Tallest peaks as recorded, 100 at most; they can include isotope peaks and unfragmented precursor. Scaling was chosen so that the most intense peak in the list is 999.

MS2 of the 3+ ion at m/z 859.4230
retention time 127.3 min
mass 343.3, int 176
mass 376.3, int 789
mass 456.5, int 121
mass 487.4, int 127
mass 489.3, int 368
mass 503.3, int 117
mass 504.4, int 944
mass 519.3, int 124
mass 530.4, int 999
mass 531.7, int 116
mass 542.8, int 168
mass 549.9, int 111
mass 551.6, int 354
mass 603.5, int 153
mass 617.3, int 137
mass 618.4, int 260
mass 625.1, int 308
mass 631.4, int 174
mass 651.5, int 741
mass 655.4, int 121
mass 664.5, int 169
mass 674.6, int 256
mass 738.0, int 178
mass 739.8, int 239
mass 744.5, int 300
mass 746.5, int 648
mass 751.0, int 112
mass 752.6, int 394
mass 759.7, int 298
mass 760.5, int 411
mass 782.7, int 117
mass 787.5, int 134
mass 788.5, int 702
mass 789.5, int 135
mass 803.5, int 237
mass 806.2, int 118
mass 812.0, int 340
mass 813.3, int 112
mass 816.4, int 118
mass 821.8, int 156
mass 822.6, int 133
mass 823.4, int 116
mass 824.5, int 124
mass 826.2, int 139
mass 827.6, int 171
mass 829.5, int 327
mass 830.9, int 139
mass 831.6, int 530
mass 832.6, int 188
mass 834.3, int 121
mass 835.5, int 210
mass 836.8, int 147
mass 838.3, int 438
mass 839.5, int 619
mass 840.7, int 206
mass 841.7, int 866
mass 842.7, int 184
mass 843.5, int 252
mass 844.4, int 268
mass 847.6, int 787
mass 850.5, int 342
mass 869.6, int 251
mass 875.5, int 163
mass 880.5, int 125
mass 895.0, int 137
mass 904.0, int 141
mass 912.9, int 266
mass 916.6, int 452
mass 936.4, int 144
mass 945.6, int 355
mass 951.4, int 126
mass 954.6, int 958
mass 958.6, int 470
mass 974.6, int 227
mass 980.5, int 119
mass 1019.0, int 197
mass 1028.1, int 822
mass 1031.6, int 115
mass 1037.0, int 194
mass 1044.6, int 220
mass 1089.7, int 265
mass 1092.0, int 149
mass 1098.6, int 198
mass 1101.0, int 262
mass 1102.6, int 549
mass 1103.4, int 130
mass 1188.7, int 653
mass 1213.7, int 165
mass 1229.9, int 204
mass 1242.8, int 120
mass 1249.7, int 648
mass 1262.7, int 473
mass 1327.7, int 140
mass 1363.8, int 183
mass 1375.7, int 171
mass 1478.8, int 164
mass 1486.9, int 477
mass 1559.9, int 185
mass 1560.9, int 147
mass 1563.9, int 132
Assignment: [TMT6plex]-SN[Deamidated]SVGIQDAFNDGSDSTFQK[TMT6plex]
Estimated probability: 70%
Could also be: [TMT6plex]-SNSVGIQ[Deamidated]DAFNDGSDSTFQK[TMT6plex] (20%)
The doubt is over which residue is modified.
Taxon: Homo sapiens
Fragment ions (best match):
* 376.3 = y1 +K[TMT6plex]
* 504.4 = y2 +Q
* 651.5 = y3 +F
* 752.6 = y4 +T
* 839.5 = y5 +S
* 954.6 = y6 +D
* 1098.6 = y8 +GS
* 549.9 = y8++
* 1213.7 = y9 +D
* 1327.7 = y10 +N
* 664.5 = y10++
* 738.0 = y11++ +F
* 830.9 = y13++ +DA
* 895.0 = y14++ +Q
* 951.4 = y15++ +I
* 519.3 = b3 +[TMT6plex]-SN[Deamidated]S
* 618.4 = b4 +V
* 788.5 = b6 +GI
* 916.6 = b7 +Q
* 1031.6 = b8 +D
* 1102.6 = b9 +A
* 1249.7 = b10 +F
* 1363.8 = b11 +N
* 1478.8 = b12 +D
* 812.0 = b14++ +GS
* 869.6 = b15++ +D
* 912.9 = b16++ +S
* 1037.0 = b18++ +TF
* 1101.0 = b19++ +Q
* 487.4 = y2-NH3
* 904.0 = b16-H2O++
* 1028.1 = b18-H2O++
* 1092.0 = b19-H2O++
* 789.5 = b6 iso1

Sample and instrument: Source species: Homo sapiens. Recorded for this sample: run type: fraction series; strain: Jurkat; material: cells; health: T-cell acute lymphoblastic leukemia cell line; time: 4 hours; tmt channels: vehicle (DMSO) x3, ALV1 1 µM, ALV2 1 µM; fraction: 21. Proteolysis: trypsin. Acquisition: CID on Orbitrap Fusion Lumos. Fragments were measured at unit resolution, so match them within 0.5 m/z.